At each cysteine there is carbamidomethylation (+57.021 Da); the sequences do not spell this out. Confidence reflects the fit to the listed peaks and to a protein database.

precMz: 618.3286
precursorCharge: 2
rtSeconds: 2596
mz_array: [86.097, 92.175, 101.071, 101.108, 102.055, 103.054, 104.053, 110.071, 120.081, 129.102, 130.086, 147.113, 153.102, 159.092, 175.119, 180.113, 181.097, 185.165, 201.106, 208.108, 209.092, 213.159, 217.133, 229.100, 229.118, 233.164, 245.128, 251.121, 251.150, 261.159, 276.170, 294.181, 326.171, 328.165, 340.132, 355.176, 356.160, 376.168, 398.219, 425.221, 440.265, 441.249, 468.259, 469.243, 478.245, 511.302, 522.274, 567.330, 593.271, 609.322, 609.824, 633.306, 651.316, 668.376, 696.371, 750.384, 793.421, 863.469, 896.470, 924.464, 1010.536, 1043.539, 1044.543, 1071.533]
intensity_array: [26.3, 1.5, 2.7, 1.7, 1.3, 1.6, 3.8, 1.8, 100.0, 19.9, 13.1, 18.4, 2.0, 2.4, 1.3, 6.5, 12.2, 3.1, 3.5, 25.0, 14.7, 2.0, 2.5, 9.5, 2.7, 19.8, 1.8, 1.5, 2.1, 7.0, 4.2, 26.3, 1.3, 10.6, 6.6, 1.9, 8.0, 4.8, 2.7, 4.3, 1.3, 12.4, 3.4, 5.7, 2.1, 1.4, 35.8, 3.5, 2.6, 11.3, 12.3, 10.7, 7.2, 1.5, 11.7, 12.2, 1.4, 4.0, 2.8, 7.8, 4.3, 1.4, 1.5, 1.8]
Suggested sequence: QPFLVEPMFK
Estimated probability: 99%
Precursor error: +0.5 ppm; Intensity explained: 85%; Backbone bonds with an ion: 8 of 9; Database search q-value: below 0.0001; Source protein: Iron(III) ABC transporter, periplasmic iron-compound-binding protein (fbpA, B6EL20); Location: 32-41; Taxon: Aliivibrio salmonicida; Neutral mass: 1234.643 Da
Assignments:
  147.113 y1 +K
  294.181 y2 +F
  425.221 y3 +M
  522.274 y4 +P
  651.316 y5 +E
  750.384 y6 +V
  863.469 y7 +L
  1010.536 y8 +F
  129.102 y1-H2O
  130.086 y1-NH3
  276.170 y2-H2O
  633.306 y5-H2O
  208.108 b2-H2O
  209.092 b2-NH3
  355.176 b3-H2O
  356.160 b3-NH3
  468.259 b4-H2O
  469.243 b4-NH3
  567.330 b5-H2O
  696.371 b6-H2O
  793.421 b7-H2O
  924.464 b8-H2O
  1071.533 b9-H2O
  101.071 a1
  609.322 p-H2O(2+)
  185.165 int. LV-CO
  201.106 int. PM-CO
  213.159 int. LV
  217.133 int. PF-CO
  229.100 int. PM
  229.118 int. VE
  233.164 int. FL-CO
  245.128 int. PF
  261.159 int. FL
  326.171 int. VEP
  376.168 int. PMF
  86.097 imm(L/I)
  101.108 imm(K)
  102.055 imm(E)
  104.053 imm(M)
  120.081 imm(F)
  609.824 p-H2O(2+) iso1
Looks chimeric with: IHFIIPGGAGGGWDMTAR (3+, m/z 619.31): y1 175.119, b2 251.150, b3 398.219, y4 478.245, b4 511.302, y5 593.271

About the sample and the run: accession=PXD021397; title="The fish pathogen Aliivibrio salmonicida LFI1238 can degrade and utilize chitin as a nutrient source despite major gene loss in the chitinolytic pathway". Species of origin: Aliivibrio salmonicida LFI1238. Peptides were produced with trypsin as the protease. Run on Q Exactive, fragmented with HCD.